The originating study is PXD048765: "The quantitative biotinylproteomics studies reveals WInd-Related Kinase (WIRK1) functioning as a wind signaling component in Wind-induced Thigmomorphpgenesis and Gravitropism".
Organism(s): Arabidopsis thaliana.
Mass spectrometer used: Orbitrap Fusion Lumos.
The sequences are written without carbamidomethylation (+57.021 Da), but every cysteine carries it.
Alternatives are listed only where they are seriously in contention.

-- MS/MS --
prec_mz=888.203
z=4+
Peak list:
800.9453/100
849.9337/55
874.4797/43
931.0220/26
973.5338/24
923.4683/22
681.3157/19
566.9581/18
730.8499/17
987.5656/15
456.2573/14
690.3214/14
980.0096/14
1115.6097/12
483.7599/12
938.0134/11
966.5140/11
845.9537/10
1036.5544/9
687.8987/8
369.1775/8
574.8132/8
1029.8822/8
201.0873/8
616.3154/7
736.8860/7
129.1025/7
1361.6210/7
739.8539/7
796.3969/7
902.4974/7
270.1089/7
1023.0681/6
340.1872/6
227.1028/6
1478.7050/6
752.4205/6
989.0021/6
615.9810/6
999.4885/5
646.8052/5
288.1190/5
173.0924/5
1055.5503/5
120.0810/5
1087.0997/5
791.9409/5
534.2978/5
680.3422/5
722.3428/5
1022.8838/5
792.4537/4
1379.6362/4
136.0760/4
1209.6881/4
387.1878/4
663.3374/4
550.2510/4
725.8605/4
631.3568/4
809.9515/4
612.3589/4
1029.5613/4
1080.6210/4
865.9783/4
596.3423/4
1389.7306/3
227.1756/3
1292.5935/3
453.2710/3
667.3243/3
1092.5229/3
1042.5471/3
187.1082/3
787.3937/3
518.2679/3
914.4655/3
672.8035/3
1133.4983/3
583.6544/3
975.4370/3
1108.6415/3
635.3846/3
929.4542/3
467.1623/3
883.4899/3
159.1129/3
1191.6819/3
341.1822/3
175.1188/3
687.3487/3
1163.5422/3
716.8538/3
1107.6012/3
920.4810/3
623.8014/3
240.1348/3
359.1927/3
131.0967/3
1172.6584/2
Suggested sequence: AESVYIEKNEESVLLFPELILS(ph)PQERPPSR
Estimated probability: 99%
Elemental formula: C156H250N39O53P; Measured neutral mass: 3548.783 Da
Fragment assignments: immonium F (120.0810); immonium Y (136.0760); int. SV-CO (159.1129); a(2) (173.0924); y(1) (175.1188); int. SV (187.1082); b(2) (201.0873); int. PE (227.1028); int. LL (227.1756); b(3)-H2O (270.1089); b(3) (288.1190); int. PEL (340.1872); a(4) (359.1927); b(4)-H2O (369.1775); b(4) (387.1878); int. PELI (453.2710); y(4) (456.2573); y(8)^2 (483.7599); y(9)-H3PO4^2 (518.2679); int. YIEK (534.2978); b(5) (550.2510); y(14)^3 (566.9581); y(10)-H3PO4^2 (574.8132); y(5) (612.3589); y(15)^3 (615.9810); y(15)^3 M+1 (616.3154); y(10)^2 (623.8014); y(11)-H3PO4^2 (631.3568); b(11)^2 (646.8052); b(6) (663.3374); y(11)^2 (680.3422); b(12)-H2O^2 (681.3157); y(12)-H3PO4^2 (687.8987); b(12)^2 (690.3214); b(13)-H2O^2 (730.8499); y(12)^2 (736.8860); b(13)^2 (739.8539); y(13)-H3PO4^2 (752.4205); b(14)-H2O^2 (787.3937); b(14)^2 (796.3969); y(14)-H3PO4^2 (800.9453); y(14)^2 (849.9337); y(15)-H3PO4^2 (874.4797); y(15)-H2O^2 (914.4655); b(8) (920.4810); y(15)^2 (923.4683); y(16)-H3PO4^2 (931.0220); y(8) (966.5140); y(16)^2 (980.0096); y(17)-H3PO4^2 (987.5656); y(17)^2 (1036.5544); y(19)-H3PO4^2 (1080.6210); b(11) (1292.5935); b(12)-H2O (1361.6210); b(12) (1379.6362); b(13) (1478.7050)